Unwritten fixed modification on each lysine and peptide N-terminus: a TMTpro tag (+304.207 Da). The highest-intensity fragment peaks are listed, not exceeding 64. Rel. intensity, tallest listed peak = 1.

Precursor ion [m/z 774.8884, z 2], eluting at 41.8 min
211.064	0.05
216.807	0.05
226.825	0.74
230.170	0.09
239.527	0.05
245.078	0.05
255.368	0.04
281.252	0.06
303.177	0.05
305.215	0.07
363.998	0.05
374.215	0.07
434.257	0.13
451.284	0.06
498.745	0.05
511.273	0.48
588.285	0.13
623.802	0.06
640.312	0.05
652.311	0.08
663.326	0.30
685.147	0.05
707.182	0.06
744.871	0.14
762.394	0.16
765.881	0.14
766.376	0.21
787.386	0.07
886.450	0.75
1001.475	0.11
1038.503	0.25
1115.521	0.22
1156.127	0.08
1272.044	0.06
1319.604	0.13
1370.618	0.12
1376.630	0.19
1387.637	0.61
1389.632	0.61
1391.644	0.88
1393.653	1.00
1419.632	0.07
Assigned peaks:
ion	m/z
y_3	303.18
tag ion	305.22
y_4	374.22
b_1	434.26
y_5	511.27
b_7(2+)	588.29
b_8(2+)	623.80
y_6	640.31
b_9(2+)	652.31
b_3	663.33
b_4	762.39
p-H2O(2+)	765.88
p-NH3(2+)	766.38
y_7	787.39
y_8	886.45
y_9	1001.48
b_6	1038.50
y_10	1115.52
Candidate peptides: {"ENDVFEHAGAR": "99%"}
Calculated monoisotopic mass: 1547.7653 Da; Mass error: -2.0 ppm; Cleavages seen: 9 of 10; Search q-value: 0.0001; Order taken from the database: A10-R11

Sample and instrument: Digestion enzyme: trypsin. Mass spectrometer: Orbitrap Fusion Lumos.